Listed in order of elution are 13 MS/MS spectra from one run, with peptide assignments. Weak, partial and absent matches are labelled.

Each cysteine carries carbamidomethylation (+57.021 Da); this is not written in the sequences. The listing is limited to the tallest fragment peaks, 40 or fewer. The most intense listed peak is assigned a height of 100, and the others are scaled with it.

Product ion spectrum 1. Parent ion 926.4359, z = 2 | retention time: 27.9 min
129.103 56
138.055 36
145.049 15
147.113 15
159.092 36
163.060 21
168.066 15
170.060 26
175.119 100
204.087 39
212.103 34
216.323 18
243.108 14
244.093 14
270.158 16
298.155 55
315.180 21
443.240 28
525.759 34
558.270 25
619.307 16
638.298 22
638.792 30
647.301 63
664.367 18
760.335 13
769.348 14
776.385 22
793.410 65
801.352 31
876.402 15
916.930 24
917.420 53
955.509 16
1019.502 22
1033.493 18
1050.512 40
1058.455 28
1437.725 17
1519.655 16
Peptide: WKQDQDAADEWFRR via the M+1 peak (99%)
Modifications: none; Intensity explained: 65%; Bonds covered: 7 of 13; Protein's organism: Echinococcus multilocularis
Peak annotations:
  175.12 y(1)
  664.37 y(4)
  793.41 y(5)
  1050.51 y(8)
  525.76 y(8)++
  647.30 y(10)++
  315.18 b(2)
  443.24 b(3)
  558.27 b(4)
  801.35 b(6)
  1058.46 b(9)
  776.39 y(5)-NH3
  1033.49 y(8)-NH3
  638.30 y(10)-H2O++
  638.79 y(10)-NH3++
  1519.66 y(12)-NH3
  760.34 y(12)-NH3++
  298.16 b(2)-NH3
  916.93 precursor-H2O++
  917.42 precursor-NH3++
  244.09 int QD
  159.09 immonium W

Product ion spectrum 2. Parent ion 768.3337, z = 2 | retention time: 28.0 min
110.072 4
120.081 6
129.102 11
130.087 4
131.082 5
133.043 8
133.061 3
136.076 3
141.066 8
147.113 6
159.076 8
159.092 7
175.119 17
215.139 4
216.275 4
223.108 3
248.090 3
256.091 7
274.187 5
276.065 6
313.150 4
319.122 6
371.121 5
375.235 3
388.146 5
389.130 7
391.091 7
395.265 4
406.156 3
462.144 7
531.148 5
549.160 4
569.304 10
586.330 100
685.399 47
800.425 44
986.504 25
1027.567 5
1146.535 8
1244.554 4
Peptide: GTDDCWDVPNTVR via the M+1 peak (99%)
Modifications: only the fixed ones; Intensity explained: 81%; Bonds covered: 9 of 12; Protein's organism: Echinococcus multilocularis
Peak annotations:
  175.12 y(1)
  274.19 y(2)
  375.24 y(3)
  586.33 y(5)
  685.40 y(6)
  800.43 y(7)
  986.50 y(8)
  1146.54 y(9)
  159.08 b(2)
  389.13 b(4)
  549.16 b(5)
  569.30 y(5)-NH3
  141.07 b(2)-H2O
  256.09 b(3)-H2O
  371.12 b(4)-H2O
  531.15 b(5)-H2O
  131.08 a(2)
  276.07 int DC
  313.15 int PNT
  391.09 int DDC
  462.14 int DCW
  133.04 immonium C(cam)
  159.09 immonium W

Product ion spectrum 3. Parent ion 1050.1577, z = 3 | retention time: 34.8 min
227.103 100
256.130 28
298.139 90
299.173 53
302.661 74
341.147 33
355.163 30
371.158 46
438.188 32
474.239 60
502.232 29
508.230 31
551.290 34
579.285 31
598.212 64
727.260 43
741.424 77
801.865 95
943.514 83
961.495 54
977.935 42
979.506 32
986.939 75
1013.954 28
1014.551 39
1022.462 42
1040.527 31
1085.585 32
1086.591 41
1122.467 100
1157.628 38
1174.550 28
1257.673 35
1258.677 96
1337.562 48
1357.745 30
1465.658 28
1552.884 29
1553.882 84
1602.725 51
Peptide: AINPEAGFFGVAPGTN[+0.9840]HKTNPNALECCMK via the M+2 peak (90%)
Modifications: deamidation on N16; Intensity explained: 49%; Bonds covered: 10 of 28
Peak annotations:
  438.19 y(3)
  598.21 y(4)
  727.26 y(5)
  1122.47 y(9)
  1337.56 y(11)
  1465.66 y(12)
  1602.73 y(13)
  801.87 y(13)++
  986.94 y(17)++
  1022.46 y(18)++
  299.17 b(3)
  977.94 y(17)-H2O++
  1013.95 y(18)-NH3++
  579.29 b(6)-NH3
  256.13 int PGT
  298.14 int PEA
  341.15 int NPE
  355.16 int PEAG
  371.16 int PGTN[+0.9840]
  502.23 int PEAGF

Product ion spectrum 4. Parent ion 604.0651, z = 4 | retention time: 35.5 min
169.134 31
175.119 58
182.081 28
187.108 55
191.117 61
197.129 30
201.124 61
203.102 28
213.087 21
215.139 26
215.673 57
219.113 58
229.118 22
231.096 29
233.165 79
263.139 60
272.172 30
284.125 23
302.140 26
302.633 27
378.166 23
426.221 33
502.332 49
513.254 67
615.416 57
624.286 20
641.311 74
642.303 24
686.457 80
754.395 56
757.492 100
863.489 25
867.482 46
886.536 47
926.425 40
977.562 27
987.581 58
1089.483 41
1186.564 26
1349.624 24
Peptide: FLEDERPIADYPVLLQSGGHR via the M+1 peak (90%)
Modifications: none; Intensity explained: 28%; Bonds covered: 8 of 20; Protein's organism: Echinococcus multilocularis
Peak annotations:
  175.12 y(1)
  426.22 y(4)
  513.25 y(5)
  641.31 y(6)
  754.40 y(7)
  867.48 y(8)
  1186.56 b(10)
  1349.62 b(11)
  624.29 y(6)-NH3
  233.17 a(2)

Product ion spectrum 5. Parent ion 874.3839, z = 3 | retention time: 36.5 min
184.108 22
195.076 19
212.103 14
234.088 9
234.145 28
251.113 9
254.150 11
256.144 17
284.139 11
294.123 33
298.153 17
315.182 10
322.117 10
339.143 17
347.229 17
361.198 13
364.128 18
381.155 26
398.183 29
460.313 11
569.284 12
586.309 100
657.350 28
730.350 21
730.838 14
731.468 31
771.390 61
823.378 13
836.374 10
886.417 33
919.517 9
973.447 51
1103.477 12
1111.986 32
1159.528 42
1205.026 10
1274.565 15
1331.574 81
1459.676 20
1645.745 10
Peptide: NPWGNNYEWKGDWSDNAPQWR via the M+1 peak (99%)
Modifications: none; Intensity explained: 72%; Bonds covered: 13 of 20; Protein's organism: Echinococcus multilocularis
Peak annotations:
  361.20 y(2)
  586.31 y(4)
  657.35 y(5)
  771.39 y(6)
  886.42 y(7)
  973.45 y(8)
  1159.53 y(9)
  1274.57 y(10)
  1331.57 y(11)
  1459.68 y(12)
  1645.75 y(13)
  823.38 y(13)++
  1111.99 y(18)++
  1205.03 y(19)++
  212.10 b(2)
  398.18 b(3)
  569.28 y(4)-NH3
  1103.48 y(18)-NH3++
  195.08 b(2)-NH3
  381.16 b(3)-NH3
  184.11 a(2)
  256.14 int PW-CO
  284.14 int PW
  315.18 int WK

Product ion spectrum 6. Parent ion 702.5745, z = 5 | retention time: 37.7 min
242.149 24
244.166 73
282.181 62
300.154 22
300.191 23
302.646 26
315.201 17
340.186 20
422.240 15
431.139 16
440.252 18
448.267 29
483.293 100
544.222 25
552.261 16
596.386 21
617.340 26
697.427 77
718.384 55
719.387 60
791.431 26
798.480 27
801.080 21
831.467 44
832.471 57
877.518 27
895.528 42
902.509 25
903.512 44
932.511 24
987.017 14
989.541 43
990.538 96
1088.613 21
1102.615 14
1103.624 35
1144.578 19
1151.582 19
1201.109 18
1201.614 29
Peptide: LGEEDIYPHRPGEKPPFPLEVPNPTTLPAAPK via the M+2 peak (90%)
Modifications: none; Intensity explained: 50%; Bonds covered: 11 of 31; Protein's organism: Echinococcus multilocularis
Peak annotations:
  244.17 y(2)
  315.20 y(3)
  483.29 y(5)
  242.15 y(5)++
  596.39 y(6)
  697.43 y(7)
  798.48 y(8)
  895.53 y(9)
  448.27 y(9)++
  300.15 b(3)
  544.22 b(5)
  1151.58 b(20)++
  1201.11 b(21)++
  801.08 b(21)+++
  877.52 y(9)-H2O
  1088.61 y(11)-H2O
  282.18 int LPA
  340.19 int PLE
  431.14 int GEED
  1201.61 b(21)++ isotope

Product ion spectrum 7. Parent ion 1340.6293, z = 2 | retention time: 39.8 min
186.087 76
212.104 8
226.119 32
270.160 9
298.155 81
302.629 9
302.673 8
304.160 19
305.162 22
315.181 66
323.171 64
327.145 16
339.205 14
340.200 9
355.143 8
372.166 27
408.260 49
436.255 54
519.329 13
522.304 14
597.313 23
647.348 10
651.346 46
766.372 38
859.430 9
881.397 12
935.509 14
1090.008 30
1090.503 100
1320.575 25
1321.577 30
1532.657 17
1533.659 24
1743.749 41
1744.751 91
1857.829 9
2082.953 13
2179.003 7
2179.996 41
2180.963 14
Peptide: GQWKPPQIPN[+0.9840]PDYFEDDELYAR via the M+1 peak (70%) / GQWKPPQIPNPDYFEDDELYAR via the M+2 peak (20%)
Peak annotations (top candidate):
  522.30 y(4)
  651.35 y(5)
  766.37 y(6)
  881.40 y(7)
  1320.58 y(10)
  1532.66 y(12)
  1744.75 y(14)
  1857.83 y(15)
  2082.95 y(17)
  2180.00 y(18)
  1090.50 y(18)++
  186.09 b(2)
  372.17 b(3)
  597.31 b(5)
  935.51 b(8)
  355.14 b(3)-NH3
  226.12 int PQ
  315.18 int WK
  323.17 int PPQ
  339.21 int PQI
  436.26 int PPQI
  1321.58 y(10) isotope
  1533.66 y(12) isotope

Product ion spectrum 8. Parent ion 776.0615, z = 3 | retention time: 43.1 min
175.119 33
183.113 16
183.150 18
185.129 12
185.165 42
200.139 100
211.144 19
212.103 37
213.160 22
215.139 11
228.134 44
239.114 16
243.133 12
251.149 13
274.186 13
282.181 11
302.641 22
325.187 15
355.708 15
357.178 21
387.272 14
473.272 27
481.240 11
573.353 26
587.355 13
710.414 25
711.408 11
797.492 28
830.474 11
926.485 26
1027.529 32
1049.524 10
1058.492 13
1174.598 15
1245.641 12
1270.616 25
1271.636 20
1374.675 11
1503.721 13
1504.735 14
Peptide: NIELTHLEEAFTSEHWIVR via the M+2 peak (99%)
Modifications: none; Intensity explained: 64%; Bonds covered: 13 of 18; Protein's organism: Echinococcus multilocularis
Peak annotations:
  175.12 y(1)
  274.19 y(2)
  387.27 y(3)
  573.35 y(4)
  710.41 y(5)
  355.71 y(5)++
  926.49 y(7)
  1027.53 y(8)
  1174.60 y(9)
  1245.64 y(10)
  1374.68 y(11)
  1503.72 y(12)
  228.13 b(2)
  357.18 b(3)
  200.14 a(2)
  185.17 int IV-CO
  213.16 int IV
  215.14 int LT
  239.11 int TH
  243.13 int IE
  251.15 int HL
  481.24 int ELTH
  1504.74 y(12) isotope

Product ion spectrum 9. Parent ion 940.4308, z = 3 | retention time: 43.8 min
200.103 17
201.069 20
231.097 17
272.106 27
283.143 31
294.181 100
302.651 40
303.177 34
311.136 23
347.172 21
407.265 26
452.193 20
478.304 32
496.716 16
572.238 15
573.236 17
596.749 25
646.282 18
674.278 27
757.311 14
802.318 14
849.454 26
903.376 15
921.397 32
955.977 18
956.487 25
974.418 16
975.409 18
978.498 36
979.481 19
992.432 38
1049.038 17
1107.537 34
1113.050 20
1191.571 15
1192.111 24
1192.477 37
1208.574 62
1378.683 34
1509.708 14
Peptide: QAFQDTTEAMSVMGITEEDQQAIFK via the M+1 peak (90%)
Modifications: none; Intensity explained: 55%; Bonds covered: 13 of 24; Protein's organism: Echinococcus multilocularis
Peak annotations:
  294.18 y(2)
  407.27 y(3)
  478.30 y(4)
  849.45 y(7)
  978.50 y(8)
  1107.54 y(9)
  1208.57 y(10)
  1378.68 y(12)
  1509.71 y(13)
  200.10 b(2)
  347.17 b(3)
  921.40 b(8)
  992.43 b(9)
  573.24 b(5)-NH3
  674.28 b(6)-NH3
  903.38 b(8)-H2O
  974.42 b(9)-H2O
  975.41 b(9)-NH3
  231.10 int TE

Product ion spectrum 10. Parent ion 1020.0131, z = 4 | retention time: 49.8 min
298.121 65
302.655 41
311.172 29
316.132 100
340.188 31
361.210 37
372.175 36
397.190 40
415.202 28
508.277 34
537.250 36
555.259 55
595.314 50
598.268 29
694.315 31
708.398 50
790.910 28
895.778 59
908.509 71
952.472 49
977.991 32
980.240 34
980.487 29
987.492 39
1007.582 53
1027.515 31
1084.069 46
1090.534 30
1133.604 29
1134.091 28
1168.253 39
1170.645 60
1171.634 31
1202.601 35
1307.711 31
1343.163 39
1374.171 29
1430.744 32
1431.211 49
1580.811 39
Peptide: GTPMSVGTLEEIIDDNHVIVSTSVGSEHYVSILSFVDK via the M+2 peak (90%)
Modifications: none; Intensity explained: 60%; Bonds covered: 16 of 37; Protein's organism: Echinococcus multilocularis
Peak annotations:
  361.21 y(3)
  508.28 y(4)
  595.31 y(5)
  708.40 y(6)
  908.51 y(8)
  1007.58 y(9)
  1170.65 y(10)
  1307.71 y(11)
  1580.81 y(14)
  790.91 y(14)++
  977.99 y(18)++
  1027.52 y(19)++
  1084.07 y(20)++
  1133.60 y(21)++
  1374.17 y(25)++
  1430.74 y(26)++
  1168.25 y(32)+++
  555.26 b(6)-H2O
  298.12 int PMS-H2O
  316.13 int PMS
  372.18 int LEE
  415.20 int PMSV

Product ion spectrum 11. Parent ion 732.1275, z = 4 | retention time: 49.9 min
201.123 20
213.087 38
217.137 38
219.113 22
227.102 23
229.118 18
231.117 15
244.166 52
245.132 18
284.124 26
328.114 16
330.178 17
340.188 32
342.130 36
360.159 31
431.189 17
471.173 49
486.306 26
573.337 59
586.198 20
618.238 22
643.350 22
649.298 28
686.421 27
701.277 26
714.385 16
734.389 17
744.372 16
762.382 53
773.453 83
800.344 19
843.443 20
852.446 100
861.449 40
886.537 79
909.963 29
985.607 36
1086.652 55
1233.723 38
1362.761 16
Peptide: FAFGPELVMLDPDEEFTVLSLSGGKPK via the M+2 peak (99%)
Modifications: none; Intensity explained: 91%; Bonds covered: 16 of 26
Peak annotations:
  244.17 y(2)
  486.31 y(5)
  573.34 y(6)
  686.42 y(7)
  773.45 y(8)
  886.54 y(9)
  985.61 y(10)
  1086.65 y(11)
  1233.72 y(12)
  1362.76 y(13)
  852.45 y(16)++
  909.96 y(17)++
  219.11 b(2)
  649.30 b(6)
  762.38 b(7)
  861.45 b(8)
  744.37 b(7)-H2O
  843.44 b(8)-H2O
  734.39 a(7)
  201.12 int TV
  213.09 int DP
  217.14 int ML-CO
  227.10 int PE
  229.12 int LD
  231.12 int VM
  245.13 int ML
  284.12 int GPE
  328.11 int DPD
  330.18 int SGGK
  340.19 int PEL
  342.13 int PDE
  360.16 int MLD
  471.17 int PDEE
  618.24 int PDEEF

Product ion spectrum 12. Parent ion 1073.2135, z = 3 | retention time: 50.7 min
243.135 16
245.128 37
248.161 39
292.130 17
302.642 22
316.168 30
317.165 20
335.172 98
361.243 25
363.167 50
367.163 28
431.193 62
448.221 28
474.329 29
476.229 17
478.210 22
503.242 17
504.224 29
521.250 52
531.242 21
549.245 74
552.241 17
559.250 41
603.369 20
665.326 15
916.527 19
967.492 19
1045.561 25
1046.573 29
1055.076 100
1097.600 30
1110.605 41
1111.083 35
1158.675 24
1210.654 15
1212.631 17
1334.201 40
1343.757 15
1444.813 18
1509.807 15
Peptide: ASGFWPFADQPGPDGQLTGKLEAEIELLTK via the M+2 peak (90%)
Modifications: none; Intensity explained: 78%; Bonds covered: 12 of 29; Protein's organism: Echinococcus multilocularis
Peak annotations:
  248.16 y(2)
  361.24 y(3)
  474.33 y(4)
  603.37 y(5)
  916.53 y(8)
  1045.56 y(9)
  1158.68 y(10)
  1343.76 y(12)
  1444.81 y(13)
  1055.08 y(20)++
  1334.20 y(25)++
  363.17 b(4)
  549.25 b(5)
  1046.57 y(20)-NH3++
  1110.61 y(21)-NH3++
  531.24 b(5)-H2O
  335.17 a(4)
  521.25 a(5)
  243.14 int LE
  245.13 int PF
  292.13 int SGF
  316.17 int PFA
  367.16 int PGPD
  431.19 int PFAD
  478.21 int SGFW
  552.24 int PGPDGQ
  559.25 int PFADQ

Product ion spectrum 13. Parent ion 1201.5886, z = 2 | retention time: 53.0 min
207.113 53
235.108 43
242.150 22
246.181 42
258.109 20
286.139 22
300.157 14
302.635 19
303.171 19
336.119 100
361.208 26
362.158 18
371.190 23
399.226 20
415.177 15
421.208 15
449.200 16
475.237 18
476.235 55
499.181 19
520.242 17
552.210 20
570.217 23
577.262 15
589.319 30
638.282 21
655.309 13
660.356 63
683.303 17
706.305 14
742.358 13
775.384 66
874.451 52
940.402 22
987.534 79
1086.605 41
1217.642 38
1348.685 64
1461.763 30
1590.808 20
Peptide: AYYGDLQEIMMVLVDAIDDVK via the M+1 peak (99%)
Modifications: none; Intensity explained: 88%; Bonds covered: 16 of 20; Protein's organism: Echinococcus multilocularis
Peak annotations:
  246.18 y(2)
  361.21 y(3)
  476.24 y(4)
  589.32 y(5)
  660.36 y(6)
  775.38 y(7)
  874.45 y(8)
  987.53 y(9)
  1086.61 y(10)
  1217.64 y(11)
  1348.69 y(12)
  1461.76 y(13)
  1590.81 y(14)
  235.11 b(2)
  570.22 b(5)
  683.30 b(6)
  940.40 b(8)
  552.21 b(5)-H2O
  207.11 a(2)
  655.31 a(6)
  242.15 int LQ
  258.11 int QE
  286.14 int GDL
  300.16 int DAI
  336.12 int YGD
  362.16 int MMV
  371.19 int LQE
  399.23 int LVDA
  449.20 int YGDL
  475.24 int IMMV
  499.18 int YYGD

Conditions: Sample species: Echinococcus multilocularis. Enzyme used for proteolysis: trypsin. The technique used to fragment the peptides was HCD.